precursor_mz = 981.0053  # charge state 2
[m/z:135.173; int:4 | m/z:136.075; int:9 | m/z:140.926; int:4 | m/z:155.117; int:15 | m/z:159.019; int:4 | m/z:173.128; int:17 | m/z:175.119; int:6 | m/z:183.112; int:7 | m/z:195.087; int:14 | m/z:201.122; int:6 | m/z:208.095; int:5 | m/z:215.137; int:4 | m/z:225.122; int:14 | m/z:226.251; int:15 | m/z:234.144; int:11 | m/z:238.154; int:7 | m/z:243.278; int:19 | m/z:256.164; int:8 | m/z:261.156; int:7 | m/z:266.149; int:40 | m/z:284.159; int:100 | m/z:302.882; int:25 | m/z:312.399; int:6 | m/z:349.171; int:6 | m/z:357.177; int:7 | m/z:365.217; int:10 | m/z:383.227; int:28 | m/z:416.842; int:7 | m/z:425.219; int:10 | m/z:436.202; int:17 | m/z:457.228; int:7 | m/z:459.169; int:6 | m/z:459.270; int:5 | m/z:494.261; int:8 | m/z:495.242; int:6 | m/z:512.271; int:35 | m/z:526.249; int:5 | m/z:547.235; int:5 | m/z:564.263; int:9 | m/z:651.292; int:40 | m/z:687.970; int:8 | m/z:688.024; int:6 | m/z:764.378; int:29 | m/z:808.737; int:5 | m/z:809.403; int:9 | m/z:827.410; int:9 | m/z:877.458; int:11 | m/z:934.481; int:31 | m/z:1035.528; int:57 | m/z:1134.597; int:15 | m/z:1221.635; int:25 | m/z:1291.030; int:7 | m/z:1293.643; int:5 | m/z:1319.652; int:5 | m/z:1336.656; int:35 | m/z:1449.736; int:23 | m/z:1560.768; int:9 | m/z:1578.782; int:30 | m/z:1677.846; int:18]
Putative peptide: [+42.0106]-LQVELDSVTGLLSQSDSK
Confidence: tentative
Neutral mass: 1959.996 Da
Peaks accounted for:
- y2, 234.144
- y3, 349.171
- y4, 436.202
- y5, 564.263
- y6, 651.292
- y7, 764.378
- y8, 877.458
- y9, 934.481
- y10, 1035.528
- y11, 1134.597
- y12, 1221.635
- y13, 1336.656
- y14, 1449.736
- y15, 1578.782
- y16, 1677.846
- b2, 284.159
- b3, 383.227
- b4, 512.271
- b7, 827.410
- y5-NH3, 547.235
- y15-H2O, 1560.768
- b2-H2O, 266.149
- b3-H2O, 365.217
- b4-H2O, 494.261
- b4-NH3, 495.242
- b7-H2O, 809.403
- a2, 256.164
- int VT-CO, 173.128
- int VT-H2O, 183.112
- int VT, 201.122
- int QVE, 357.177
- int VELD, 457.228

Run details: The origin of the sample is Mus musculus. Sample details: genotype: wild type; treatment: anti-MCCA antibody pull-down. Protein digestion was performed with trypsin. Run on Q Exactive, fragmented with HCD.